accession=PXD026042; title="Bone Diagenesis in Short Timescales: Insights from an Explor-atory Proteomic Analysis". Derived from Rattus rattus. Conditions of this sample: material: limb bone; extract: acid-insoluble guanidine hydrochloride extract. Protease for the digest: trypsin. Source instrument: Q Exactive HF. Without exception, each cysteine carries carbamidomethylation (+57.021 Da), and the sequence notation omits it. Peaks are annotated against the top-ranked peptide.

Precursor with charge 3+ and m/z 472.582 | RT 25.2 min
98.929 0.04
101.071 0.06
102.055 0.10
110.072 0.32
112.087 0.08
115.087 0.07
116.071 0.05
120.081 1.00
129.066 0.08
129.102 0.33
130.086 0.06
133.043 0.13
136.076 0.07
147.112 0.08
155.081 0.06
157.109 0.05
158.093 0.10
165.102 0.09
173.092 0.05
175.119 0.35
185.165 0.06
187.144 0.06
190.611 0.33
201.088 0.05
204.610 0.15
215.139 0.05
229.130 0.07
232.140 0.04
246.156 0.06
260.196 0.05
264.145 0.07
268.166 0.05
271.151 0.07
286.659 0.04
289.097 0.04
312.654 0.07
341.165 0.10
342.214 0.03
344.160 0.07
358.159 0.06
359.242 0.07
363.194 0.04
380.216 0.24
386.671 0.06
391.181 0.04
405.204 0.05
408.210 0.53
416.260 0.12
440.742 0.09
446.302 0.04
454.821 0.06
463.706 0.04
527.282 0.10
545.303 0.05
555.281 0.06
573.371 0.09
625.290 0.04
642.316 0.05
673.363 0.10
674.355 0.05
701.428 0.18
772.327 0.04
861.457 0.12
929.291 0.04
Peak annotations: {"101.071": "int GA-28", "110.072": "immonium H", "112.087": "immonium R-17", "120.081": "immonium F", "129.066": "int GA", "133.043": "immonium C(cam)", "155.081": "int AT-18", "157.109": "y1-18", "158.093": "y1-17", "173.092": "int AT", "175.119": "y1", "187.144": "int TL-28", "204.610": "b4(2+)", "215.139": "int TL", "229.130": "y2-17", "246.156": "y2", "271.151": "b3", "289.097": "int CGA", "342.214": "y3-17", "358.159": "b6(2+)", "359.242": "y3", "380.216": "a4", "386.671": "b7(2+)", "391.181": "b4-17", "408.210": "b4", "463.706": "b9-18(2+)", "527.282": "a5", "555.281": "b5", "573.371": "y5", "701.428": "y7", "772.327": "b7", "861.457": "y8"}
Candidate: RGGHFCGATLIAR
Match probability: 0.99
Mods: only the fixed ones
Formula: C60H98N22O16S
Calculated mass: 1414.7252 Da
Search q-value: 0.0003
Residues whose order the peaks leave open: R1-G3, T9-L10